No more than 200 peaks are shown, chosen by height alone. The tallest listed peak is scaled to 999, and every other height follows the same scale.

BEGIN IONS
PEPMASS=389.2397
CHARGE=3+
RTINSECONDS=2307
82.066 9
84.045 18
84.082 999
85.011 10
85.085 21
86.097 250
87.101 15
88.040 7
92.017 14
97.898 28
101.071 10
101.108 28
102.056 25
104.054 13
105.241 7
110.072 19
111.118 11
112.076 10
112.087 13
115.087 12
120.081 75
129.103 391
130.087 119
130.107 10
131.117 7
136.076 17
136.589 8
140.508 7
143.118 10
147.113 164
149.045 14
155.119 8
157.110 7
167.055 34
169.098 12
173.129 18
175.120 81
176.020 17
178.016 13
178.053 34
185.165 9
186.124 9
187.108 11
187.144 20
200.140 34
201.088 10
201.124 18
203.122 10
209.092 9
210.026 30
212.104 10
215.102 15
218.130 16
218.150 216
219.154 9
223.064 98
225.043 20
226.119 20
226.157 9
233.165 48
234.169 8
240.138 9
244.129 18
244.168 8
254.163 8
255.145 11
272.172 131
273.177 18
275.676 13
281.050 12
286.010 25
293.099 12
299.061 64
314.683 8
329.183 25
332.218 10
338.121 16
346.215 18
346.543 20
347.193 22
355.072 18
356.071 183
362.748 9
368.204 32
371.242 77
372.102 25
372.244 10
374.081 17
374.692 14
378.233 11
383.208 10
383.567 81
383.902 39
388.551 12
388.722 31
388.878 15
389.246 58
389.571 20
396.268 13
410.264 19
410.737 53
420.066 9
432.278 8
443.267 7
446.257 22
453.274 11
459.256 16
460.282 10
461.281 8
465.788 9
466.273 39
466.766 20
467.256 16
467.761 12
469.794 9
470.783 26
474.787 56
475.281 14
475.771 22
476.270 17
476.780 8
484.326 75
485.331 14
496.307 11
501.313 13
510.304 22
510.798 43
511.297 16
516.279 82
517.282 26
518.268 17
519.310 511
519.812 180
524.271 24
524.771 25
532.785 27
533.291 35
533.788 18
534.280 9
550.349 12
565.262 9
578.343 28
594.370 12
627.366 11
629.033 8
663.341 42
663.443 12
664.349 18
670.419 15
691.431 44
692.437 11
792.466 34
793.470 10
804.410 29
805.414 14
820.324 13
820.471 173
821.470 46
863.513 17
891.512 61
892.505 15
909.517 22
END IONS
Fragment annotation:
147.113: y1 +K
218.150: y2 +A
347.193: y3 +E
460.282: y4 +I
670.419: y6 +PL
470.783: y8(2+) +NR
519.310: y9(2+) +P
346.543: y9(3+)
226.157: b2 +KP
410.264: b7(2+)
474.787: b8(2+) +E
510.304: b9(2+) +A
129.103: y1-H2O
130.087: y1-NH3
200.140: y2-H2O
201.124: y2-NH3
329.183: y3-H2O
510.798: y9-NH3(2+)
240.138: b4-NH3(2+)
466.273: b8-NH3(2+)
101.108: a1
383.567: p-NH3(3+)
368.204: int PNR
453.274: int PLIE
578.343: int PNRPL
691.431: int PNRPLI
84.045: Imm-E-H2O
84.082: Imm-K-NH3
86.097: Imm-L/I
102.056: Imm-E
112.087: Imm-R-NH3
85.085: Imm-K-NH3 M+1
87.101: Imm-L/I M+1
130.107: y1-H2O M+1
219.154: y2 M+1
383.902: p-NH3(3+) M+1
511.297: y9-NH3(2+) M+1
519.812: y9(2+) M+1
692.437: int PNRPLI M+1
Putative peptide: KPNRPLIEAK
Match confidence: 99%
Elemental formula: C52H92N16O14
Mass error: -0.5 ppm
Share of listed intensity explained: 55%
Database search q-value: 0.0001
Protein: Lectin-like protein At1g53070 (At1g53070, Q9LNN2)
Location: 228-237
Protein's organism: Arabidopsis thaliana
Order taken from the database: N3-R4, P5-L6

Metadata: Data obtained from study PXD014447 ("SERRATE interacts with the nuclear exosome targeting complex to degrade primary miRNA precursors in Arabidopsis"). Taxon: Arabidopsis thaliana. Proteins were proteolysed with trypsin. Spectra from Q Exactive.